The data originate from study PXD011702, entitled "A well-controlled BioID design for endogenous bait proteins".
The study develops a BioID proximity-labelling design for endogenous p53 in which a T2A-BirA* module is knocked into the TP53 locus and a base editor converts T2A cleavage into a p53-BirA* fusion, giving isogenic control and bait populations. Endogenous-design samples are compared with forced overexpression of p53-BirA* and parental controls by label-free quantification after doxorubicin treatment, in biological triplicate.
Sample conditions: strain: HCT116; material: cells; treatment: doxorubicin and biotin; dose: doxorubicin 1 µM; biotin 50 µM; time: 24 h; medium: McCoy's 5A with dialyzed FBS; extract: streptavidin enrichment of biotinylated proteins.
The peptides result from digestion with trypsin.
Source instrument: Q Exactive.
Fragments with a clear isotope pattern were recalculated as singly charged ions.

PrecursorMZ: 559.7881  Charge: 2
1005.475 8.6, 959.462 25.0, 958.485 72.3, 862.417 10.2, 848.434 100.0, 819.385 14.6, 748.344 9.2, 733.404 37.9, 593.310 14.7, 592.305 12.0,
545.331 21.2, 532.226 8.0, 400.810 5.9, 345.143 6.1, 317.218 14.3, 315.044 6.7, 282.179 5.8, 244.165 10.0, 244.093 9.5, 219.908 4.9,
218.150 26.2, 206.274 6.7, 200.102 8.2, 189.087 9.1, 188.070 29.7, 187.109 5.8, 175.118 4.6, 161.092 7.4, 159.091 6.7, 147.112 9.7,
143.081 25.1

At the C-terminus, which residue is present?
Lysine (K)

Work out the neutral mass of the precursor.
The calculation (m/z − 1.00728) × 2 returns 1117.562 Da.

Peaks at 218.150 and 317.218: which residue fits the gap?
The residue mass of valine (V) is 99.068, which matches the gap of 99.068.

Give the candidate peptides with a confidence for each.
AAQDSTDLVAK
Match confidence: almost certain
Competing matches: nothing close

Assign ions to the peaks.
848.434 (y8) | 958.485 (y9-18) | 733.404 (y7) | 218.150 (y2) | 143.081 (b2) | 959.462 (y9-17) | 545.331 (y5) | 317.218 (y3) | 147.112 (y1) | 244.093 (int. QD) | 189.087 (int. ST) | 200.102 (int. AQ) | 161.092 (int. ST-28)

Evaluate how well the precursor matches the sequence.
The calculated m/z equals 559.7880; accordingly, the error equals +0.1 ppm.